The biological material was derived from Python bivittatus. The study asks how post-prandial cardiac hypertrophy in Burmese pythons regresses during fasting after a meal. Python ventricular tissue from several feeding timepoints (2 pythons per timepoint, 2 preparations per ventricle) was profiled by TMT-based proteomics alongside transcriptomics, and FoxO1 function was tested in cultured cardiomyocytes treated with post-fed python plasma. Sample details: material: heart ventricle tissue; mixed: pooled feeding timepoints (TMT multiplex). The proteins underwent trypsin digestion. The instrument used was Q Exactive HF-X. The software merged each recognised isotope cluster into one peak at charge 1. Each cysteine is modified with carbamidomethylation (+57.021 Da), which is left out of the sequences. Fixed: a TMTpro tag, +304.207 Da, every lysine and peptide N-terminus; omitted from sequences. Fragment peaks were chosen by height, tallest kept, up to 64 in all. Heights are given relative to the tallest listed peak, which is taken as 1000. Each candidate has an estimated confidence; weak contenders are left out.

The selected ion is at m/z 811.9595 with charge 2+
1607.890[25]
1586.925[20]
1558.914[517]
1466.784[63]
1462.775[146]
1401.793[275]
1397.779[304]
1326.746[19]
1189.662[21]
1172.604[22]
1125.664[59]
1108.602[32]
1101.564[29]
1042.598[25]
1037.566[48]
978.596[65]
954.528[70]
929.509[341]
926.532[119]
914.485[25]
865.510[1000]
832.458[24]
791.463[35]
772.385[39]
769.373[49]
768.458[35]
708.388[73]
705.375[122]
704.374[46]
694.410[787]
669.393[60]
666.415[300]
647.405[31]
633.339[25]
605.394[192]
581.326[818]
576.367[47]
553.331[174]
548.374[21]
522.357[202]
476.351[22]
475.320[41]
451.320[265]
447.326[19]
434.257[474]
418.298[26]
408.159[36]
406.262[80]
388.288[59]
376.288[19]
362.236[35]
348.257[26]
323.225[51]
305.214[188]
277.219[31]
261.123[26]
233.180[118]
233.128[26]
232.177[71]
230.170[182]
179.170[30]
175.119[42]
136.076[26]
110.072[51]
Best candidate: EFIPYM(ox)AK - 0.99
PTMs: oxidation on M6 | Formula: C64[13C]14H121N11[15N]4O19S | Error: +0.6 ppm | Backbone bonds with an ion: 7 of 7 | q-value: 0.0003 | Species: Python bivittatus | Residues the ladder does not order: none
Explained peaks:
1607.890[25] <unassigned>
1586.925[20] <unassigned>
1558.914[517] <unassigned>
1466.784[63] <unassigned>
1462.775[146] <unassigned>
1401.793[275] <unassigned>
1397.779[304] <unassigned>
1326.746[19] <unassigned>
1189.662[21] <y7>
1172.604[22] <b7>
1125.664[59] <y7-CH4SO>
1108.602[32] <b7-CH4SO>
1101.564[29] <b6>
1042.598[25] <y6>
1037.566[48] <b6-CH4SO>
978.596[65] <y6-CH4SO>
954.528[70] <b5>
929.509[341] <y5>
926.532[119] <a5>
914.485[25] <unassigned>
865.510[1000] <y5-CH4SO>
832.458[24] <y4>
791.463[35] <b4>
772.385[39] <unassigned>
769.373[49] <unassigned>
768.458[35] <y4-CH4SO>
708.388[73] <unassigned>
705.375[122] <unassigned>
704.374[46] <unassigned>
694.410[787] <b3>
669.393[60] <y3>
666.415[300] <a3>
647.405[31] <unassigned>
633.339[25] <unassigned>
605.394[192] <y3-CH4SO>
581.326[818] <b2>
576.367[47] <unassigned>
553.331[174] <a2>
548.374[21] <unassigned>
522.357[202] <y2>
476.351[22] <unassigned>
475.320[41] <unassigned>
451.320[265] <y1>
447.326[19] <unassigned>
434.257[474] <b1>
418.298[26] <unassigned>
408.159[36] <int. PYM(ox)>
406.262[80] <a1>
388.288[59] <unassigned>
376.288[19] <unassigned>
362.236[35] <unassigned>
348.257[26] <unassigned>
323.225[51] <unassigned>
305.214[188] <intact tag>
277.219[31] <unassigned>
261.123[26] <int. PY>
233.180[118] <unassigned>
233.128[26] <int. PY-CO>
232.177[71] <unassigned>
230.170[182] <unassigned>
179.170[30] <unassigned>
175.119[42] <unassigned>
136.076[26] <Imm-Y>
110.072[51] <unassigned>